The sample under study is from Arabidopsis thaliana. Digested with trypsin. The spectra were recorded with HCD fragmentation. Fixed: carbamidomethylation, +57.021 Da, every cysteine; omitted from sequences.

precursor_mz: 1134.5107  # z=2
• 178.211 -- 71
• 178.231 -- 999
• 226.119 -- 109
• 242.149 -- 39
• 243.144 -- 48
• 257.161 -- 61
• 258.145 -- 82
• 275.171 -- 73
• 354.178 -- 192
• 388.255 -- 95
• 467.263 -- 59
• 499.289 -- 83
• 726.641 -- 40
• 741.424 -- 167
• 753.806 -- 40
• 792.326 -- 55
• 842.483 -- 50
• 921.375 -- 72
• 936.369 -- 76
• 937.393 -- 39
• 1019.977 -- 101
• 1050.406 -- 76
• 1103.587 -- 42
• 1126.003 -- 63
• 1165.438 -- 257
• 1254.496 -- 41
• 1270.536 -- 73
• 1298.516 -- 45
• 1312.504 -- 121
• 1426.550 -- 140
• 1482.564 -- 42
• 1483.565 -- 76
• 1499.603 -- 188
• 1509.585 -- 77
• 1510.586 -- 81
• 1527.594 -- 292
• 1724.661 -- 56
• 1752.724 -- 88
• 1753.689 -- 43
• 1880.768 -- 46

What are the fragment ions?
275.17 = y2 +QK, 388.26 = y3 +L, 741.42 = y6 +PQQ, 1103.59 = y9 +FNT, 1019.98 = y16++, 792.33 = b6, 921.38 = b7 +E, 1050.41 = b8 +E, 1165.44 = b9 +D, 1312.50 = b10 +F, 1426.55 = b11 +N, 1527.59 = b12 +T, 1752.72 = b14 +PQ, 1880.77 = b15 +Q, 257.16 = y2-H2O, 258.15 = y2-NH3, 499.29 = y4-NH3, 1509.59 = b12-H2O, 1499.60 = a12, 1126.00 = parent-NH3++, 226.12 = internal PQ, 242.15 = internal QL, 354.18 = internal PQQ, 467.26 = internal PQQL, 1510.59 = b12-H2O iso1

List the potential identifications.
NDYRNEEEDFNTPQQLQK [confident, 99%]

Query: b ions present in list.
b6, b7, b8, b9, b10, b11, b12, b14 and b15.

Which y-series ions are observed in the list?
y2, y3, y6, y9 and y16.